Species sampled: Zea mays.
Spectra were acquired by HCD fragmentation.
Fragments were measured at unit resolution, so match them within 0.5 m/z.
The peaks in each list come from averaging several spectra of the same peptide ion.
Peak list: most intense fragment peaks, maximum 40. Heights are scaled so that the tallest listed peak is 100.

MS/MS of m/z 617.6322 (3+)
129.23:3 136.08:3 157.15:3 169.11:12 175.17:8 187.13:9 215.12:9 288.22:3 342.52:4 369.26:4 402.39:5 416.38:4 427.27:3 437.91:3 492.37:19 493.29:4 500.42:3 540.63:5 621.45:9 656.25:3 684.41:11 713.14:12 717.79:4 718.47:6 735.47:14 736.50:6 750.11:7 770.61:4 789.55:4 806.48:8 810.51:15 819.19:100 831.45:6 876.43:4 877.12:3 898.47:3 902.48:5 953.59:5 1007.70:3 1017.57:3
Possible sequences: {"VDPDRWEFANEGFLR": "confident"}
PTMs: none
Calculated mass: 1849.8747 Da
Share of listed intensity explained: 67%
Peak annotations: y1-H2O = 157.15 | y1 = 175.17 | a2 = 187.13 | b2 = 215.12 | y2 = 288.22 | b4 = 427.27 | y4 = 492.37 | y4 13C = 493.29 | y5 = 621.45 | y11 2+ = 713.14 | y6-NH3 = 718.47 | y6 = 735.47 | y6 13C = 736.50 | y12 2+ = 770.61 | y7 = 806.48 | y13 2+ = 819.19 | y14 2+ = 876.43 | b7 = 898.47 | y8 = 953.59